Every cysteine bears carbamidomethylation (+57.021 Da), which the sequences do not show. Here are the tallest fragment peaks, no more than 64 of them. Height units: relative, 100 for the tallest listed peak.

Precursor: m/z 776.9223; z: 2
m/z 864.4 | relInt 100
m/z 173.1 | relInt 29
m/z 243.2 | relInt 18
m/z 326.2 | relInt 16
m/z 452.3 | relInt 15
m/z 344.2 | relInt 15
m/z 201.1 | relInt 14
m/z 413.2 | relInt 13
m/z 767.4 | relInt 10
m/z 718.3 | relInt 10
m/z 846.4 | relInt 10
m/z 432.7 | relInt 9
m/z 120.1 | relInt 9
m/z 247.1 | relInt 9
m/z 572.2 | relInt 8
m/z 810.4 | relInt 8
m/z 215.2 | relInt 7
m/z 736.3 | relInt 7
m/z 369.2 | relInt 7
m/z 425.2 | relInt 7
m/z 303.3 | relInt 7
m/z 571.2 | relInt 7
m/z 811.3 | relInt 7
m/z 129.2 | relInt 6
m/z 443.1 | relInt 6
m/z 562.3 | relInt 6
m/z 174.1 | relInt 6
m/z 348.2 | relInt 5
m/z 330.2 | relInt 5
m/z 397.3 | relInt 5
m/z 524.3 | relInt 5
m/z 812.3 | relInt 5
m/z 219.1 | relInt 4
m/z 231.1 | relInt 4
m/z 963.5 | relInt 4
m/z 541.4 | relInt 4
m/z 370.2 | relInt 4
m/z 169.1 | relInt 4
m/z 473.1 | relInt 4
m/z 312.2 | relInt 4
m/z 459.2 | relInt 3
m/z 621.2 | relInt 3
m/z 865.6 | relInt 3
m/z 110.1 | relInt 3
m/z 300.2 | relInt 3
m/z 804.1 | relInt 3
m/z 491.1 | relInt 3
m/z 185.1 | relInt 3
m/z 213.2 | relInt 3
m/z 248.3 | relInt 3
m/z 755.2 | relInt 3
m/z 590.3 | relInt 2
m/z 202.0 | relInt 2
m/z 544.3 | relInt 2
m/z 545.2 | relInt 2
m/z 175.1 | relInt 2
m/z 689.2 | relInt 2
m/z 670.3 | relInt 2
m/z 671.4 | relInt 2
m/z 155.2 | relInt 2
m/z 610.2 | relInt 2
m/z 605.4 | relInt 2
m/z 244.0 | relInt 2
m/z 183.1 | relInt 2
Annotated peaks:
* 413.2 = y3 +HEK
* 541.4 = y4 +K
* 670.3 = y5 +E
* 767.4 = y6 +P
* 864.4 = y7 +P
* 432.7 = y7++
* 963.5 = y8 +V
* 243.2 = b2 +LE
* 344.2 = b3 +T
* 443.1 = b4 +V
* 590.3 = b5 +F
* 129.2 = y1-H2O
* 524.3 = y4-NH3
* 846.4 = y7-H2O
* 326.2 = b3-H2O
* 425.2 = b4-H2O
* 572.2 = b5-H2O
* 215.2 = a2
* 110.1 = H immonium
* 120.1 = F immonium
Putative IDs:
1) LETVFVPPEKHEK (99%)
PTMs: none
Molecular formula: C72H113N17O21
Intensity explained: 53%
Bonds covered: 9 of 12
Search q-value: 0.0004
Precursor neutral mass: 1551.830 Da
Order taken from the database: L1-E2, H11-K13

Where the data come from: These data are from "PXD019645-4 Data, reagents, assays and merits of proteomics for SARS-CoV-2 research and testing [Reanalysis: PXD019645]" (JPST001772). Cell lysates digested, fractionated, analysed by LC-MS/MS on an Orbitrap Fusion Lumos. Digestion enzyme: trypsin. These spectra were measured on Orbitrap Fusion Lumos. Expect fragment mass errors of up to 0.5 m/z.